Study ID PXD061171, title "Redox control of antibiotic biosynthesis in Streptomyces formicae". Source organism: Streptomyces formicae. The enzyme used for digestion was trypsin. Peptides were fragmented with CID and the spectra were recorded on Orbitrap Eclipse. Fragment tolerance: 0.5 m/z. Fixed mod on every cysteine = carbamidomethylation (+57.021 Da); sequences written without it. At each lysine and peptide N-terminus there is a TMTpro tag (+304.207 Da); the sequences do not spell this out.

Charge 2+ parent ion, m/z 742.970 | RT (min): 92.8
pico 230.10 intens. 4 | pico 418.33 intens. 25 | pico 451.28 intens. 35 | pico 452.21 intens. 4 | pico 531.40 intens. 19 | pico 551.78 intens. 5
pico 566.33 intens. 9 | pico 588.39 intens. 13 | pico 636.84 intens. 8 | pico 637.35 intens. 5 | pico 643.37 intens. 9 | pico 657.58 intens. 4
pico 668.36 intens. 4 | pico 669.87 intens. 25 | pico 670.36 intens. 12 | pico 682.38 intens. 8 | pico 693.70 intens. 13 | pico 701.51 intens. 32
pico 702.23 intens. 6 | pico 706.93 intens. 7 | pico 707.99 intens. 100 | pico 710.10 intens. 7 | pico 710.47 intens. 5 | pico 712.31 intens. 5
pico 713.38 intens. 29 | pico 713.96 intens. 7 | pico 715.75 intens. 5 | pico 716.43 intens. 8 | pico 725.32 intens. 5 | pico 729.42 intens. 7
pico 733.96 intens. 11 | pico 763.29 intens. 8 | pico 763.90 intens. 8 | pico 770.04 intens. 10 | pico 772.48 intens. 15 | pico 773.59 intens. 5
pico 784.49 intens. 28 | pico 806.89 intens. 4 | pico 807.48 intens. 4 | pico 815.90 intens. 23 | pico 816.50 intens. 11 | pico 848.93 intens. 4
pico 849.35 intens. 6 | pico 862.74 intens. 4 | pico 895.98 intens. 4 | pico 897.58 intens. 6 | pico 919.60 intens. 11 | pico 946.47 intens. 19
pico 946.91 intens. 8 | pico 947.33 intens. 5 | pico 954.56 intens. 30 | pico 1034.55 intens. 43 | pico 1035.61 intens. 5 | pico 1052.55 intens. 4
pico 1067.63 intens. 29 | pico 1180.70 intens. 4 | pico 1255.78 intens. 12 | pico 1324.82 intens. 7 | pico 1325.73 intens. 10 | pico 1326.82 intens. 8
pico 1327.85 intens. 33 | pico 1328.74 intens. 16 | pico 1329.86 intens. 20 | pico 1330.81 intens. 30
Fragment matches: 451.28: y_1; 637.35: y_3; 784.49: y_4; 897.58: y_5; 954.56: y_6; 1067.63: y_7; 418.33: b_1; 531.40: b_2; 588.39: b_3; 701.51: b_4; 1034.55: b_7; 733.96: precursor-H2O^2; 452.21: y_1 M+1; 1035.61: b_7 M+1
Sequences that fit:
* LLGLFGEK [almost certain]
Elemental formula: C58[13C]14H119N11[15N]4O17
Calculated mass: 1483.9259 Da
Matched intensity: 33%
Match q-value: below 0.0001
Neutral mass: 1483.925 Da
Order not shown by the fragments: G6-E7